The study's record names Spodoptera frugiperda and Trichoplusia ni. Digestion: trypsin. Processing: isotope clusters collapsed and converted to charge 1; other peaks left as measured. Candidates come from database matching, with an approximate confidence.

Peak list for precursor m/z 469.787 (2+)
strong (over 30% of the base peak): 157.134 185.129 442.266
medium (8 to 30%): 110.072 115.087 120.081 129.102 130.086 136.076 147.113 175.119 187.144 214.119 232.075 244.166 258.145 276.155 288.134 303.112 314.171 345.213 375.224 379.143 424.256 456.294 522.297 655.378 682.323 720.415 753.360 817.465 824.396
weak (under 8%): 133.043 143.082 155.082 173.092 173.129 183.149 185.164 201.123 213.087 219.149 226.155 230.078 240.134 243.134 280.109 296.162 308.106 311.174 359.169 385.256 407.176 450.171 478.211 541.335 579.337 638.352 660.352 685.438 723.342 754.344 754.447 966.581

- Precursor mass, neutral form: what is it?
  Applying (m/z − 1.00728) × 2 yields 937.559 Da.

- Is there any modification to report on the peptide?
  No, none.

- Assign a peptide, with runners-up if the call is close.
  ALVNVPPTK (almost certain)

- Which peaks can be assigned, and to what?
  {"y1 +K": 147.113, "y3 +PT": 345.213, "y4 +P": 442.266, "y5 +V": 541.335, "y6 +N": 655.378, "y7 +V": 754.447, "b2 +AL": 185.129, "y1-18": 129.102, "y1-17": 130.086, "y4-18": 424.256, "y6-17": 638.352, "a2": 157.134, "int. VN": 214.119, "int. PPT": 296.162, "int. NVP": 311.174}

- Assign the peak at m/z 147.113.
  Peak m/z 147.113 -> y1: the last residue (K), charge 1+.

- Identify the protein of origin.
  Mitochondrial-processing peptidase subunit beta (LOC118271558, A0A2H1VE55, Spodoptera frugiperda), residues 30 to 38 (other genes whose proteins hold it: 1).